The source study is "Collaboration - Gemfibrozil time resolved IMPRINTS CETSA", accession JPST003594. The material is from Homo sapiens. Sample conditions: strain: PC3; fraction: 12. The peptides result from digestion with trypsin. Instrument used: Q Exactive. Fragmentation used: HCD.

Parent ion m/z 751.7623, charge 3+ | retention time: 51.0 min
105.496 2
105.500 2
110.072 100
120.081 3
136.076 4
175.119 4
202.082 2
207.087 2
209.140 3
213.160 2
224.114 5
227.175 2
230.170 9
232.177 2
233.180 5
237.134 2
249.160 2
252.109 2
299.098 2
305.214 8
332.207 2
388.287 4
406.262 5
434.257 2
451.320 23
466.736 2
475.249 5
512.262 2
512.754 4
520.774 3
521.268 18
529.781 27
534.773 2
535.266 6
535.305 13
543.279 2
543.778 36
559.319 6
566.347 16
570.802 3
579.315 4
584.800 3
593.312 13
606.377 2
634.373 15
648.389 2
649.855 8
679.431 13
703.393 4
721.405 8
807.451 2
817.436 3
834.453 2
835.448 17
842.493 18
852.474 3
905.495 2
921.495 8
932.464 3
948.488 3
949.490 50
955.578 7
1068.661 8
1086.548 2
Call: (tmtpro)-TEVSNNHVLIYLDK(tmtpro)
How sure: very high, 99%
Elemental formula: C89[13C]14H167N21[15N]4O30; Precursor error: -0.5 ppm; Backbone bonds with an ion: 13 of 13; Protein: Alpha-2-macroglobulin (A2M, Q7SIH1); Precursor neutral mass: 2252.265 Da
Ions assigned: y1 = 451.320; y2 = 566.347; y3 = 679.431; y4 = 842.493; y5 = 955.578; y6 = 1068.661; b1 = 406.262; b2 = 535.305; b3 = 634.373; b4 = 721.405; b5 = 835.448; b6 = 949.490; b7 = 1086.548; b7++ = 543.778; b8++ = 593.312; b9++ = 649.855; b4-H2O = 703.393; b5-H2O = 817.436; b6-NH3 = 932.464; b7-H2O++ = 534.773; b7-NH3++ = 535.266; b8-NH3++ = 584.800; a3 = 606.377; a5 = 807.451; a6 = 921.495; int(SN) = 202.082; int(HV-CO) = 209.140; int(VL) = 213.160; int(NH-CO) = 224.114; int(LI) = 227.175; int(HV) = 237.134; int(NH) = 252.109; immonium H = 110.072; immonium Y = 136.076; cleaved tag = 305.214